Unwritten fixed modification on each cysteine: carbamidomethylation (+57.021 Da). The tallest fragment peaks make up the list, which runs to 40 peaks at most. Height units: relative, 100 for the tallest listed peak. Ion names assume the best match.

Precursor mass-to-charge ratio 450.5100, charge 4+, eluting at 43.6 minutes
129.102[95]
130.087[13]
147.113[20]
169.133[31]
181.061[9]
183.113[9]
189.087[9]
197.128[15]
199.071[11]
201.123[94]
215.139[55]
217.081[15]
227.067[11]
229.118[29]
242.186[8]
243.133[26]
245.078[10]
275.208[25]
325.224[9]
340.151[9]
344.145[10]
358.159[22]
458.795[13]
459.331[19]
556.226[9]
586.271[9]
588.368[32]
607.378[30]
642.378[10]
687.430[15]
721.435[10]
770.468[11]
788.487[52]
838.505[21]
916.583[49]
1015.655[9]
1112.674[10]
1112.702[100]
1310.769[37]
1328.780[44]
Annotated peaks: 147.113 (y(1)), 275.208 (y(2)), 459.331 (y(4)), 588.368 (y(5)), 788.487 (y(7)), 916.583 (y(8)), 458.795 (y(8)++), 1015.655 (y(9)), 1112.702 (y(10)), 607.378 (y(11)++), 1328.780 (y(12)), 721.435 (y(13)++), 243.133 (b(2)), 358.159 (b(3)), 586.271 (b(5)), 129.102 (y(1)-H2O), 130.087 (y(1)-NH3), 770.468 (y(7)-H2O), 1310.769 (y(12)-H2O), 340.151 (b(3)-H2O), 215.139 (a(2)), 169.133 (int PV-CO), 183.113 (int TV-H2O), 189.087 (int DT-CO), 197.128 (int PV), 199.071 (int DT-H2O), 201.123 (int TV), 217.081 (int DT), 227.067 (int ED-H2O), 229.118 (int DL), 242.186 (int LK), 245.078 (int ED), 325.224 (int PVK), 344.145 (int DLD)
Potential peptides: {"IEDLDTPVKTVEALKK": "high"}
Modified residues: none
Elemental formula: C80H139N19O27
Calculated monoisotopic mass: 1798.0088 Da
Precursor mass error: +1.2 ppm
Matched intensity: 93%
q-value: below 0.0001
Protein match: Elongation factor 3 (SMACR_03040, A0A8S8ZNZ7)
Precursor neutral mass: 1798.011 Da

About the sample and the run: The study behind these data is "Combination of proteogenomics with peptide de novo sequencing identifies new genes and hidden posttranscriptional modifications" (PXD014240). This sample is of Sordaria macrospora origin. Sample details: strain: R19027 (wild type); genotype: wild type; genome: PRJNA391581; material: mycelium; time: 7 days; medium: BMM liquid medium; method: trypsin digestion, pH 8. Proteins were cut into peptides with trypsin.